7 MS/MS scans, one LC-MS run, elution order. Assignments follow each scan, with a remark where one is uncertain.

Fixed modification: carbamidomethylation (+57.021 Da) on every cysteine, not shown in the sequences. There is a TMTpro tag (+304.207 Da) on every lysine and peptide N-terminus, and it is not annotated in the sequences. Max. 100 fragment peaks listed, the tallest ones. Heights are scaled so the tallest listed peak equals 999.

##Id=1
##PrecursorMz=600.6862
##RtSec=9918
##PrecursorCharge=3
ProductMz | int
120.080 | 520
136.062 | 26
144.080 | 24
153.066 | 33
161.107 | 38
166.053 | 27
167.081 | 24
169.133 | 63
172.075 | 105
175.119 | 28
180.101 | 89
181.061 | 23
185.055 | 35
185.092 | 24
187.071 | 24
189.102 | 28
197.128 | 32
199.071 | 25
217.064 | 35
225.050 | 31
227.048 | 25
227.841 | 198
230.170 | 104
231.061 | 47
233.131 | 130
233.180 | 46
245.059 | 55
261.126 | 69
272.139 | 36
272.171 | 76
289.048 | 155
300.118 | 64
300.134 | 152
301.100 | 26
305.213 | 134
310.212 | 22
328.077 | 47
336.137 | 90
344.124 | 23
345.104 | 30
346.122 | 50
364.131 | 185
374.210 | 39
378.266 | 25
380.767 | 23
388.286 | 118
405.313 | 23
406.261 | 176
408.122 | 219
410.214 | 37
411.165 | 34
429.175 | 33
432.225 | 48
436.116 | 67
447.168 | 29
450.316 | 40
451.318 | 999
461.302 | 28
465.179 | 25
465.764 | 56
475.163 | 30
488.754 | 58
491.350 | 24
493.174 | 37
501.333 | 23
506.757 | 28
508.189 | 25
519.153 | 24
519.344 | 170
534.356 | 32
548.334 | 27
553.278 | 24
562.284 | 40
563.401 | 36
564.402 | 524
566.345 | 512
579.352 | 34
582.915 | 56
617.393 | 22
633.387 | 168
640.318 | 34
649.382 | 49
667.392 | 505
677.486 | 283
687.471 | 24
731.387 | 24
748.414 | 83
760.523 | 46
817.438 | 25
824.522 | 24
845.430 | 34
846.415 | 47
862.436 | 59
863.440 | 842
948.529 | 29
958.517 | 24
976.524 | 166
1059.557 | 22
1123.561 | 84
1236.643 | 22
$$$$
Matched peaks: int N[+0.9840]D (231.061); int IM[+15.9949]-CO (233.131); int IM[+15.9949] (261.126); whole tag (305.213); int NN[+0.9840]D (345.104); int IM[+15.9949]L (374.210); a1 (378.266); b1 (406.261); y1 (451.318); a2 (491.350); b2-H2O (501.333); b2 (519.344); y2 (564.402); p-CH4SO^3 (579.352); b3 (633.387); y3 (677.486); b4-NH3 (731.387); b4 (748.414); y4-CH4SO (760.523); y4 (824.522); b5-H2O (845.430); b5-NH3 (846.415); b5 (863.440); a6 (948.529); b6-H2O (958.517); b6 (976.524); b7-CH4SO (1059.557); b7 (1123.561); b8 (1236.643)
Likeliest peptide: TLNN[+0.9840]DIM[+15.9949]LIK
How sure: 0.98
Mods: deamidation on N4 and oxidation on M7
Monoisotopic mass: 1799.0360 Da
Error: +0.4 ppm
Observed mass: 1799.037 Da

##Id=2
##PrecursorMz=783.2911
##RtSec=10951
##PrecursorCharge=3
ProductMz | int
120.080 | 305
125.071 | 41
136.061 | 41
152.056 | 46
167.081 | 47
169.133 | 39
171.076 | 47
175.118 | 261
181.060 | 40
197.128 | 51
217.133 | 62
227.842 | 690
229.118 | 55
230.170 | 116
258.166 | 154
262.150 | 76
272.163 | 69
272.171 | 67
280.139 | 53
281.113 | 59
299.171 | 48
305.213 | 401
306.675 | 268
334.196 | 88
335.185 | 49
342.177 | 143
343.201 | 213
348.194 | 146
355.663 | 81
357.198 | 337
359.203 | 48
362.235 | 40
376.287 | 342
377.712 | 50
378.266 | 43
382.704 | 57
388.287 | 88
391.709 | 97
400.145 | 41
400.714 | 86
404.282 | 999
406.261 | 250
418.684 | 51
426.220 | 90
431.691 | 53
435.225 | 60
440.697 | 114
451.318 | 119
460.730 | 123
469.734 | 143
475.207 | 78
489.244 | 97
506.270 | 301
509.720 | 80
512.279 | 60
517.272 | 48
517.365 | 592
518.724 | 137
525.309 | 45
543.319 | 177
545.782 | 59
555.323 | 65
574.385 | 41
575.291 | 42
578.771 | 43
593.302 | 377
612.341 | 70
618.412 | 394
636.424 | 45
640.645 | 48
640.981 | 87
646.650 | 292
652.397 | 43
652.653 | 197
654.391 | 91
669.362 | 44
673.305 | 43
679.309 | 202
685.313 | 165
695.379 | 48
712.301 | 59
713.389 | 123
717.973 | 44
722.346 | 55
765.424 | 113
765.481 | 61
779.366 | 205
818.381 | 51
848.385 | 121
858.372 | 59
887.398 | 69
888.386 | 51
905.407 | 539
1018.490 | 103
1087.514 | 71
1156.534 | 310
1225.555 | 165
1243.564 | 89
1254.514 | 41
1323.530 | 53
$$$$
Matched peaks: immonium F (120.080); y1 (175.118); y2 (262.150); b2^2 (272.163); whole tag (305.213); b3-H3PO4^2 (306.675); b3^2 (355.663); b4-H3PO4^2 (357.198); a1 (378.266); b1 (406.261); b5-H3PO4^2 (440.697); y4-NH3 (489.244); y4 (506.270); b2-H2O (525.309); b2 (543.319); y5-H2O (575.291); y5 (593.302); b3-H3PO4 (612.341); b4-H3PO4 (713.389); y6 (722.346); y7 (779.366); y8-H3PO4 (848.385); y9-H3PO4 (905.407); y10-H3PO4 (1018.490)
Likeliest peptide: THS[+79.9663]TS[+79.9663]SS[+79.9663]LGS[+79.9663]GESPFSR
How sure: 0.35
Could also be: THS[+79.9663]TSS[+79.9663]S[+79.9663]LGS[+79.9663]GESPFSR (0.30); THS[+79.9663]TS[+79.9663]S[+79.9663]SLGS[+79.9663]GESPFSR (0.25)
The doubt is over which residue is modified.
Observed mass: 2346.851 Da

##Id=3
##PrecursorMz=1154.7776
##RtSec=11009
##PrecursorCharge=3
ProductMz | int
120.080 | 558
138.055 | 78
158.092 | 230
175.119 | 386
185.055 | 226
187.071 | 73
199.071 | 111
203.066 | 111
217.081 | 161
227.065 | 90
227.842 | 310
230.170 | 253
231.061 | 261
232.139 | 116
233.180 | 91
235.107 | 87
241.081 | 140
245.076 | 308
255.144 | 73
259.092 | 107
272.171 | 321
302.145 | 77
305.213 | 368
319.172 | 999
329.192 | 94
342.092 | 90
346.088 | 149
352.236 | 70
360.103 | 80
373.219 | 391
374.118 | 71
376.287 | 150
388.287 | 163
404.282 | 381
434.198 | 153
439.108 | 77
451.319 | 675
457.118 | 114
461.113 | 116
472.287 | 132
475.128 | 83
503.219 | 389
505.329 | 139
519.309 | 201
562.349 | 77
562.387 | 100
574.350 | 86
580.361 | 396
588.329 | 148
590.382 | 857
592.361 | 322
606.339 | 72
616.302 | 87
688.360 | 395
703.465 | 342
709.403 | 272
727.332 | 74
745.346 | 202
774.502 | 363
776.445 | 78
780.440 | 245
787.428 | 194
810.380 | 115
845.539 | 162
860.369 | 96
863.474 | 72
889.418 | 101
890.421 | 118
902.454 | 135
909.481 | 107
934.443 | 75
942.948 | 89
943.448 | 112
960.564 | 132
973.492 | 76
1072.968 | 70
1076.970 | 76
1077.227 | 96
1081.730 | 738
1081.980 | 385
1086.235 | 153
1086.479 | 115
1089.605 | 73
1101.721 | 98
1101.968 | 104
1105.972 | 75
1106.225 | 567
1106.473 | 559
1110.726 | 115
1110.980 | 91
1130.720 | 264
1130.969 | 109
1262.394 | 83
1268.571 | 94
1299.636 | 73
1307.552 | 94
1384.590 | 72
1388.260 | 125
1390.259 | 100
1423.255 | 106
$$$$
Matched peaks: y1-NH3 (158.092); y1 (175.119); y2-NH3 (255.144); y2 (272.171); whole tag (305.213); y3 (373.219); a1 (376.287); b1 (404.282); y4 (472.287); b2 (505.329); b3-H2O (574.350); b3 (592.361); y6 (688.360); b5 (776.445); y7 (787.428); b6 (863.474); y8 (902.454); y9 (973.492)
Likeliest peptide: VTSPSSS[+79.9663]SSSSSS[+79.9663]DS[+79.9663]ESDDEADVSEVTPR
How sure: 0.15
Could also be: VTSPSSS[+79.9663]SSSSS[+79.9663]SDS[+79.9663]ESDDEADVSEVTPR (0.15); VTSPSSS[+79.9663]SSSSS[+79.9663]S[+79.9663]DSESDDEADVSEVTPR (0.10); VTSPSS[+79.9663]SSSSSSS[+79.9663]DS[+79.9663]ESDDEADVSEVTPR (0.05)
The doubt is over which residue is modified.
Observed mass: 3461.311 Da

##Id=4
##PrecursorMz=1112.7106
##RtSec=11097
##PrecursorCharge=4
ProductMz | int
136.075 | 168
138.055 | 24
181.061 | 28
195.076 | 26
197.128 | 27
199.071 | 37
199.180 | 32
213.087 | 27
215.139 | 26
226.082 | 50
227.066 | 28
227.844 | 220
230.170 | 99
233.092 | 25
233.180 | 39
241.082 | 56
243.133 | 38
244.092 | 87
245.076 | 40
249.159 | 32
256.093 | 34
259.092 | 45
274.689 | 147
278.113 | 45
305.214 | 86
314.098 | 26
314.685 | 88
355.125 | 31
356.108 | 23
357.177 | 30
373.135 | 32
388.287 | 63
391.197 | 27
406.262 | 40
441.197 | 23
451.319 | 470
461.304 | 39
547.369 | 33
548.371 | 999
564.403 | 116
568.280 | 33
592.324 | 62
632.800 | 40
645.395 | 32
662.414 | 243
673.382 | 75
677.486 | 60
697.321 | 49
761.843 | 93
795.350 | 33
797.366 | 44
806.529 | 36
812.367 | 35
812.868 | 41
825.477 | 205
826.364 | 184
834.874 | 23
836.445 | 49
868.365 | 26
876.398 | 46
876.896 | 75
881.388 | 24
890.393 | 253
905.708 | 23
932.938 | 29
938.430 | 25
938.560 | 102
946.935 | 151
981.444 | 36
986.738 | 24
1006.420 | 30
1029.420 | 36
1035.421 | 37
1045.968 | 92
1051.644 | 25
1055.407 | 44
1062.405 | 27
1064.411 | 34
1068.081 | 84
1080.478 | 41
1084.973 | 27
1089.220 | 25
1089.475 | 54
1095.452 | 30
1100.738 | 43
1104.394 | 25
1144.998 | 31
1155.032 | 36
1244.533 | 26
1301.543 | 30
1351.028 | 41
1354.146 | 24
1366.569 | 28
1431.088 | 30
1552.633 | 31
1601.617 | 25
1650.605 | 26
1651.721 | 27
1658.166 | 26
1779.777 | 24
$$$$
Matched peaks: immonium Y (136.075); int EI-CO (215.139); int EN-H2O (226.082); int ED-H2O (227.066); int EE-H2O (241.082); int EI (243.133); int EN (244.092); int ED (245.076); int EE (259.092); y2^2 (274.689); int YN (278.113); whole tag (305.214); int EEN-H2O (355.125); int NEI (357.177); int EEN (373.135); int IYN (391.197); b1 (406.262); y1 (451.319); y2 (548.371); b7^2 (568.280); b3 (592.324); b8^2 (632.800); y3 (662.414); b9^2 (697.321); b10^2 (761.843); y4 (825.477); b11^2 (826.364); b12-H2O^2 (881.388); b12^2 (890.393); b13-NH3^2 (938.430); y5 (938.560); b13^2 (946.935); b14-H3PO4^2 (981.444); b15-H3PO4^2 (1045.968); y6 (1051.644); b11 (1651.721); b12 (1779.777)
Likeliest peptide: TGEEREEEEEEQIS[+79.9663]ES[+79.9663]ES[+79.9663]EDEENEIIYNPK
How sure: 0.95
Mods: phosphorylation on S14, phosphorylation on S16 and phosphorylation on S18
Monoisotopic mass: 4446.8211 Da
Error: -1.8 ppm
Observed mass: 4446.813 Da

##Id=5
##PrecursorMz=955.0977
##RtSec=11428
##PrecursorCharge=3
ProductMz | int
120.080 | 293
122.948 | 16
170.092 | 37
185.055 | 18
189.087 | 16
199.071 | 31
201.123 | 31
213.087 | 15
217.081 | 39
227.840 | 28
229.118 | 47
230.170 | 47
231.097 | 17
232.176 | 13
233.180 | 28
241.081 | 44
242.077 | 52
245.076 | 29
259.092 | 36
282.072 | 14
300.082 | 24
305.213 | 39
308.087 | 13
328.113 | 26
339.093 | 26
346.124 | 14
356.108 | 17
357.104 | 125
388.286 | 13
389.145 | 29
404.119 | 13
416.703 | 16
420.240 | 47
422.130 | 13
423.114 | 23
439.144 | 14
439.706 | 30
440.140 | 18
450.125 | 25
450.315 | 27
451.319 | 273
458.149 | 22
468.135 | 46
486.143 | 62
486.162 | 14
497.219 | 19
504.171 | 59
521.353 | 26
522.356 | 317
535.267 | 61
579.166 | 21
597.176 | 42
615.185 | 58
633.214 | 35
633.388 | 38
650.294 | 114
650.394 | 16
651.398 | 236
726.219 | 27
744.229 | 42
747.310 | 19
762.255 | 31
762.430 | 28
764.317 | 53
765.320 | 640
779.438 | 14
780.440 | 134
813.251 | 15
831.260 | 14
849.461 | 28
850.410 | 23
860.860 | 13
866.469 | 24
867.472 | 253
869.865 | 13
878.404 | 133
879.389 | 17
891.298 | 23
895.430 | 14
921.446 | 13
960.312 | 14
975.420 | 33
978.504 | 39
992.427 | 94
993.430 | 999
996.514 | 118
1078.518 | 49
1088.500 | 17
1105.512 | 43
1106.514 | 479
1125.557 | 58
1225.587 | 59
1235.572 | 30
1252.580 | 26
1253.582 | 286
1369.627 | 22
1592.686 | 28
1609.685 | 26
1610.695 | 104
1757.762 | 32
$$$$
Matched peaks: immonium F (120.080); int S[-18.0106]D (185.055); int ES-CO (189.087); int ES-H2O (199.071); int DI-CO (201.123); int ES (217.081); int DI (229.118); int EE-CO (231.097); int EE-H2O (241.081); int GS[-18.0106]D (242.077); int DE (245.076); int EE (259.092); int S[-18.0106]DD-H2O (282.072); int S[-18.0106]DD (300.082); whole tag (305.213); int EES-H2O (328.113); int EES (346.124); int GS[-18.0106]DD (357.104); int FGS[-18.0106]D (389.145); b1 (420.240); y1 (451.319); y2 (522.356); b2 (535.267); y3-H2O (633.388); b3 (650.294); y3 (651.398); b4-H2O (747.310); y4-H2O (762.430); b4 (765.320); y4 (780.440); y5-H2O (849.461); a5 (850.410); y5 (867.472); b5 (878.404); y13^2 (879.389); b6-H2O (975.420); y6-H2O (978.504); b6 (993.430); y6 (996.514); a7 (1078.518); b7-H2O (1088.500); b7 (1106.514); y7 (1125.557); a8 (1225.587); b8-H2O (1235.572); b8 (1253.582); y9 (1369.627); y12-H2O (1592.686); b12 (1609.685); y12 (1610.695); y13 (1757.762)
Likeliest peptide: DDDDIDLFGS[-18.0106]DDEEESEEAK
How sure: 0.80
Could also be: DDDDIDLFGSD[-18.0106]DEEESEEAK (0.05)
The doubt is over which residue is modified.
Observed mass: 2862.271 Da

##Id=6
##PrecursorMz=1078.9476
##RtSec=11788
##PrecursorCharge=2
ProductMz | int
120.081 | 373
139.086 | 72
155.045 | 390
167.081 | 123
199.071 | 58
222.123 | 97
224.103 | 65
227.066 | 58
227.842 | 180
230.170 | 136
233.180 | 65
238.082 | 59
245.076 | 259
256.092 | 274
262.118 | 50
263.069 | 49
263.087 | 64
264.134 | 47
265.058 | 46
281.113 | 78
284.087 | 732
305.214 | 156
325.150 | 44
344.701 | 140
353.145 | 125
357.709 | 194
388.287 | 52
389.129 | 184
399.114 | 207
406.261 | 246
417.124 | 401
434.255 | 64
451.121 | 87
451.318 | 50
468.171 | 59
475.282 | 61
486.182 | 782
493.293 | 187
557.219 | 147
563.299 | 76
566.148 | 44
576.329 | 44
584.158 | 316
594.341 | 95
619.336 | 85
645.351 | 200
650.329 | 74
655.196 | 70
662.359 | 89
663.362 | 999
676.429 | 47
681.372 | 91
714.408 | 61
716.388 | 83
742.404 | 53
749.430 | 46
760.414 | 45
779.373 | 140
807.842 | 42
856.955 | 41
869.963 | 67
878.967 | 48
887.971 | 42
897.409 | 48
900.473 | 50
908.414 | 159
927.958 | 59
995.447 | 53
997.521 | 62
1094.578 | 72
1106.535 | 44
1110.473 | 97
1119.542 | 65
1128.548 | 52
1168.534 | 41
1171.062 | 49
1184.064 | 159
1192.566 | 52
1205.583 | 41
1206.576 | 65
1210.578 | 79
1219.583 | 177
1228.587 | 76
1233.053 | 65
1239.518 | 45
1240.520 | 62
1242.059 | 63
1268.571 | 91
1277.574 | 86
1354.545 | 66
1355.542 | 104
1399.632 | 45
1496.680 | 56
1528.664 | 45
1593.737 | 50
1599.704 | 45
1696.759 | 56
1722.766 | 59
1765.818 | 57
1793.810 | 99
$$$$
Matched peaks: immonium F (120.081); y2 (281.113); whole tag (305.214); a1 (406.261); b1 (434.255); b2 (563.299); b3 (650.329); b4 (779.373); b5 (908.414); b6 (995.447); b7 (1110.473); b8 (1239.518); b8+i (1240.520); b9 (1354.545); b9+i (1355.542)
Likeliest peptide: EESEESDEDM[+15.9949]GFGLFD at M+1
How sure: 0.90
Mods: oxidation on M10
Monoisotopic mass: 2154.8748 Da
Observed mass: 2155.881 Da (M+1 peak)

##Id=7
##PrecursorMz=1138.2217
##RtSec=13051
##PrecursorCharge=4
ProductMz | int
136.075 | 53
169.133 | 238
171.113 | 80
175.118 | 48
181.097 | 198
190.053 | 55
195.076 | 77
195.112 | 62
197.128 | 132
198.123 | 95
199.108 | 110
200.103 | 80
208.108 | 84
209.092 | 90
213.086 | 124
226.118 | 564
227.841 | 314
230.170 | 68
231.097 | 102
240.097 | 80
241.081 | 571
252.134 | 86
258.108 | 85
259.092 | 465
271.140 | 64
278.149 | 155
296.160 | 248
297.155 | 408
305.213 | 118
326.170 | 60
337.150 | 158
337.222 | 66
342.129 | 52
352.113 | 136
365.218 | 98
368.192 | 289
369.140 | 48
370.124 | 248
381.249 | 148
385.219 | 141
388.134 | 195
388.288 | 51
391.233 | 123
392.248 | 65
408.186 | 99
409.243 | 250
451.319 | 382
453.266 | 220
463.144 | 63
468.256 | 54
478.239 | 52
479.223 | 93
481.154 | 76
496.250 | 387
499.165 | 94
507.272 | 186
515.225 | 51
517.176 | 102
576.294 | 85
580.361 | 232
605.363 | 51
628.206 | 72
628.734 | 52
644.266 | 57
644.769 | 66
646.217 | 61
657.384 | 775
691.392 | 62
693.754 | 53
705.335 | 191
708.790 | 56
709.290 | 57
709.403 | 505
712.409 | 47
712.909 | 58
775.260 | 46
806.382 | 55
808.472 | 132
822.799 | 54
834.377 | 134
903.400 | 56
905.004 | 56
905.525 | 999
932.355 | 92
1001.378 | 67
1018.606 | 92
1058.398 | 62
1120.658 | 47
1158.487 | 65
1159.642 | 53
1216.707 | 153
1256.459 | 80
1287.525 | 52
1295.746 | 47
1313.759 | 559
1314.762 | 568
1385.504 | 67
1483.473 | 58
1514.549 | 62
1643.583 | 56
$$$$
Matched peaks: int QAA (271.140); int PPT-H2O (278.149); int PPT (296.160); int PQA (297.155); whole tag (305.213); int PVE (326.170); int PQAA (368.192); int EEE-H2O (370.124); int EEE (388.134); b1 (392.248); int PPTL (409.243); y1 (451.319); y5^2 (453.266); int PQAAQ (496.250); b2 (507.272); int EEEE (517.176); b3-H3PO4 (576.294); y2 (580.361); int PPTLPV (605.363); y9^2 (657.384); y3-H2O (691.392); b4-H3PO4 (705.335); y3 (709.403); y10-H2O^2 (712.409); y10-H2O^2+i (712.909); y4 (808.472); b5-H3PO4 (834.377); y14^2 (905.004); y5 (905.525); b5 (932.355); b6-H3PO4 (1001.378); y6 (1018.606); b7-H3PO4 (1058.398); y8 (1216.707); y9-H2O (1295.746); y9 (1313.759); y9+i (1314.762); b10-H3PO4 (1483.473)
Likeliest peptide: SDS[+79.9663]EES[+79.9663]GS[+79.9663]EEEEEEEEEEQPQAAQPPTLPVEEK
How sure: 0.98
Mods: phosphorylation on S3, phosphorylation on S6 and phosphorylation on S8
Monoisotopic mass: 4548.8528 Da
Error: +1.1 ppm
Observed mass: 4548.858 Da

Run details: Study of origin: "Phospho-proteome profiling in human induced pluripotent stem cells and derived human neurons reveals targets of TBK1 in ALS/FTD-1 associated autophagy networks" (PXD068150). The sample analysed here came from Homo sapiens. The study identifies TBK1 phosphorylation targets linked to ALS/FTD by comparing isogenic induced pluripotent stem cell lines with different TBK1 genotypes, both as proliferating stem cells and as induced excitatory neurons. Samples were multiplexed with TMTpro 18-plex labels and analysed by phosphoproteomics normalised to protein abundance. Sample details: method: TMTpro 18-plex, Orbitrap HCD MS2. For digestion, trypsin was used. These are HCD spectra.